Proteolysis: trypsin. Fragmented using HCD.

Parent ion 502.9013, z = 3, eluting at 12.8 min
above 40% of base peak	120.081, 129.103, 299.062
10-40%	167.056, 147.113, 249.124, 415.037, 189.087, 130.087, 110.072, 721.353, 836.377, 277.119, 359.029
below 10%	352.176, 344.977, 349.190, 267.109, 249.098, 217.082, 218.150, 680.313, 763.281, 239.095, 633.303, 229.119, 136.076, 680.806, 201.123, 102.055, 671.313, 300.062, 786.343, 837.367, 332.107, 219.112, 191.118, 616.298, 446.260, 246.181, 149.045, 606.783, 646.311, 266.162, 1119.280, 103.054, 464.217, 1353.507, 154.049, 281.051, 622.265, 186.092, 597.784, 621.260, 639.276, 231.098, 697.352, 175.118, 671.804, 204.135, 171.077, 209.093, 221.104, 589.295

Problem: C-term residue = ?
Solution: The residue is lysine (K).

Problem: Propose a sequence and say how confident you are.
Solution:
  FEEHKN(deam)EKDMAK | 99%

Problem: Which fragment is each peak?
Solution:
147.113: y1
218.150: y2
349.190: y3
464.217: y4
721.353: y6
836.377: y7
680.313: y11++
277.119: b2
671.313: b5
786.343: b6
129.103: y1-H2O
130.087: y1-NH3
201.123: y2-NH3
352.176: y6-H2O++
606.783: y10-H2O++
671.804: y11-NH3++
249.124: a2
249.098: int(EH-H2O)
266.162: int(HK)
267.109: int(EH)
102.055: Imm-E
110.072: Imm-H
120.081: Imm-F